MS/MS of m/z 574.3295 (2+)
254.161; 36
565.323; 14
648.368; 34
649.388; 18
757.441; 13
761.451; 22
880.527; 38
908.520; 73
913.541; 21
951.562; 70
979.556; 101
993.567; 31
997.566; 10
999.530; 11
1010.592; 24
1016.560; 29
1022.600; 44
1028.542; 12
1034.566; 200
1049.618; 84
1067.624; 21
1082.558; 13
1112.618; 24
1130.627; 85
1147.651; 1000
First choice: HPRMPLQRL
Conf.: high
Mods: none
Calculated mass: 1146.6444 Da
Error: +0.0 ppm
Intensity explained: 56%
Protein: RING finger protein 44 (RNF44, Q7L0R7)
Location: 210-218
Taxon: Homo sapiens
Stretches of unproven order: M4-R8
Assigned peaks: precursor-H2O++ 565.323, y6 757.441, y7 913.541, y8-NH3 993.567, b8-NH3 999.530, y8 1010.592, b8 1016.560, precursor 1147.651

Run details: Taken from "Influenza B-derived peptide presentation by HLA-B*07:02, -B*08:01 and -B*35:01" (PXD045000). Species sampled: Homo sapiens. Conditions of this sample: strain: C1R.B*07:02; material: B-lymphoblastoid cells; genotype: transfected with HLA-B*07:02; treatment: uninfected; extract: HLA class I peptides immunopurified with W6/32 antibody; fraction: pool 7. The peptides were measured without protease digestion. Source instrument: Q Exactive.